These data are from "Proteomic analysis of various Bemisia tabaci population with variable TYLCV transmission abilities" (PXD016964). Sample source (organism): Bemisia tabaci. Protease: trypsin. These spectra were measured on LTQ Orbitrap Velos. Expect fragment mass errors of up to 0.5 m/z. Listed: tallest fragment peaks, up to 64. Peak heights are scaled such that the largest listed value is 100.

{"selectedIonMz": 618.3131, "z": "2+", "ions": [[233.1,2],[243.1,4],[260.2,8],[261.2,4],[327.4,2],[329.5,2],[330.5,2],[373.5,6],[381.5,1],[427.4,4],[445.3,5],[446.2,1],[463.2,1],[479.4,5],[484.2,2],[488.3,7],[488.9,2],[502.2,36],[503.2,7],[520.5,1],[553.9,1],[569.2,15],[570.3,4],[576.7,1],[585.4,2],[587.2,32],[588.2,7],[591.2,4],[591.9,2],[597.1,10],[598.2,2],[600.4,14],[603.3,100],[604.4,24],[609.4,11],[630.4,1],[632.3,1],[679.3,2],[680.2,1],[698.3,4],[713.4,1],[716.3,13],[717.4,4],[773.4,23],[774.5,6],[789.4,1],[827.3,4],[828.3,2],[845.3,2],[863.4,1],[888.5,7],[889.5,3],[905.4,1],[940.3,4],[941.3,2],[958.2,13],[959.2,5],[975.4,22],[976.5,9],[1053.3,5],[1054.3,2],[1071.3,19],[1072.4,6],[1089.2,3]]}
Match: EMSDGITELIK
Estimated confidence: confident
Mods: none; Molecular formula: C52H90N12O20S; Calculated monoisotopic mass: 1234.6115 Da; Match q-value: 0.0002; Neutral mass: 1234.612 Da; Order not shown by the fragments: E1-M2, E8-L9, I10-K11
Peak annotations: {"233.1": "a2", "260.2": "y2", "488.3": "y9^2", "502.2": "y4", "503.2": "y4 isotope", "585.4": "y5-H2O", "603.3": "y5", "604.4": "y5 isotope", "609.4": "parent-H2O^2", "698.3": "y6-H2O", "716.3": "y6", "717.4": "y6 isotope", "773.4": "y7", "774.5": "y7 isotope", "888.5": "y8", "889.5": "y8 isotope", "958.2": "b9-H2O or y9-NH3", "975.4": "y9", "1071.3": "b10-H2O", "1072.4": "b10-H2O isotope"}